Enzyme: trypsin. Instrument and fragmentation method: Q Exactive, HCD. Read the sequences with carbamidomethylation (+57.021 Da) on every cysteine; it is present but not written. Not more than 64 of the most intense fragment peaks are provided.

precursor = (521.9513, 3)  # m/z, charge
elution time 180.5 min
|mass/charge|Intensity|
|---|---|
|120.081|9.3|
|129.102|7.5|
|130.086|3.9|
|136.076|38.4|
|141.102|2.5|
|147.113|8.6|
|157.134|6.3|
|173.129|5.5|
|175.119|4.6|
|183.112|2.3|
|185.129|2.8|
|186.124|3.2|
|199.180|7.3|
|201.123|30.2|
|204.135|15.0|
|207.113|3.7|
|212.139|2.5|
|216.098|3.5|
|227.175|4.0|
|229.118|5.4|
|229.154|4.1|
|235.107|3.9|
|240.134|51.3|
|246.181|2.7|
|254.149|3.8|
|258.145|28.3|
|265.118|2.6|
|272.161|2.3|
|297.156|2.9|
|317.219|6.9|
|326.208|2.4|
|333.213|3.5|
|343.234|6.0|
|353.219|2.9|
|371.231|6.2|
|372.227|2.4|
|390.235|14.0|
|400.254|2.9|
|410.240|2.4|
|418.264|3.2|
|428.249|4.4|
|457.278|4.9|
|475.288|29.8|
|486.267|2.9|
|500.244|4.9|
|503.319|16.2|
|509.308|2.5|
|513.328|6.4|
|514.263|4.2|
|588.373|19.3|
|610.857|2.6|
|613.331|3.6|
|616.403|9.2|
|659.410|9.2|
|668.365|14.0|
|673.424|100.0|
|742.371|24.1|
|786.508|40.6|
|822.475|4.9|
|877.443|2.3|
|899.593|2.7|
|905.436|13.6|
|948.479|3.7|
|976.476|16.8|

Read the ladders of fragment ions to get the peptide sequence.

Neutral precursor mass: 1562.832 Da, from m/z 521.9513 at charge 3+.

We read the y series from the C-terminus, starting from water plus a proton (19.018):
y1 147.113: +128.095 = K
y2 204.135: +57.022 = G
y3 317.219: +113.084 = L/I
y4 418.264: +101.045 = T
y5 475.288: +57.024 = G
y6 588.373: +113.085 = L/I
y7 659.410: +71.037 = A
y8 822.475: +163.065 = Y
Between the last y ion and the whole peptide (MH+): 741.36 = an open gap

b series from the N-terminal end, starting value H+ (1.007):
b2 229.118: +228.111 = possibly D + L/I, or E + V, or M + P
b4 500.244: +271.126 = possibly D + R
b5 613.331: +113.087 = L/I
b6 742.371: +129.040 = E
b7 905.436: +163.065 = Y
b8 976.476: +71.040 = A

Partial sequence: (228.111 Da)(271.126 Da)LEYALGTLGK. Each L may be isoleucine.

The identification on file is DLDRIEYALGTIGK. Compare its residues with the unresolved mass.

- DL: calculated 228.111, observed 228.111
- DR: calculated 271.128, observed 271.126
The whole peptide comes to 1562.830 Da, against 1562.832 measured.

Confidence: 0.99
Peak identities:
  129.102 y1-H2O
  130.086 y1-NH3
  136.076 immonium Y
  147.113 y1
  186.124 y2-H2O
  201.123 a2
  204.135 y2
  229.118 b2
  254.149 int LGT-H2O
  272.161 int LGT
  317.219 y3
  400.254 y4-H2O
  418.264 y4
  457.278 y5-H2O
  475.288 y5
  500.244 b4
  514.263 int DRIE
  588.373 y6
  610.857 y11++
  613.331 b5
  659.410 y7
  668.365 y12++
  742.371 b6
  822.475 y8
  877.443 a7
  905.436 b7
  948.479 a8
  976.476 b8
Further peaks fit a co-eluting peptide: GSLLGIIGSVK (2+), giving y2 246.181, b3 258.145, y3 333.213, b4 371.231, y4 390.235, b5 428.249, y5 503.319, y6 616.403, y7 673.424, y8 786.508, y9 899.593